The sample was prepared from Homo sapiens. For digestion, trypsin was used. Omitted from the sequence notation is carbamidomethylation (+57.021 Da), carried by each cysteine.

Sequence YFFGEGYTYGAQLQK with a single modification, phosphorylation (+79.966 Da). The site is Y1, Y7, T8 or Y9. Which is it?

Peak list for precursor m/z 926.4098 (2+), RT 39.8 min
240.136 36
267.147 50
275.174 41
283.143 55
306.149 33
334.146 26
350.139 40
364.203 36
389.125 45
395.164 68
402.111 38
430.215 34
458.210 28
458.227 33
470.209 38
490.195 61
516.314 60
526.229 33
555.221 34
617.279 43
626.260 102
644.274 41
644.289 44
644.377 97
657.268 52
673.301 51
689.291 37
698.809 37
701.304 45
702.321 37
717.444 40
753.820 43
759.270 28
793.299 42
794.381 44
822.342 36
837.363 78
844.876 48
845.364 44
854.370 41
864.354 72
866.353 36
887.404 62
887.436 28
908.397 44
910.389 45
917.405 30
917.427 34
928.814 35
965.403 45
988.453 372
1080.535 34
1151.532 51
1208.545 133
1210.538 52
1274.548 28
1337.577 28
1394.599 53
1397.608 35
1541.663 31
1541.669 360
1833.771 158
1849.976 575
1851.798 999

Result: site Y9, YFFGEGYTY[Phospho]GAQLQK. y7 at 887.404 and b8 at 965.403: consistent with Y9, not with T8. Looking at b7 at 864.354, y7 at 887.404 and y8 at 988.453, the match is with Y9, not with Y7. Y9 fits y8 at 988.453, y10 at 1208.545 and y13 at 1541.669; the alternative, Y1, fails to.

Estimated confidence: near certain
Fragment annotation:
precursor 1851.80
y8 988.45
y13 1541.67
y10 1208.55
b5-H2O 626.26
y6 644.38
b7 864.35
y7 887.40
y4 516.31
a2 283.14
y12 1394.60
a6 673.30
y9 1151.53
y14^2 844.88
b6 701.30
b8 965.40
b5 644.27
y2 275.17
int EGY 350.14
y12-NH3^2 689.29
a3 430.22
precursor-H2O^2 917.41
y11 1337.58
b3 458.21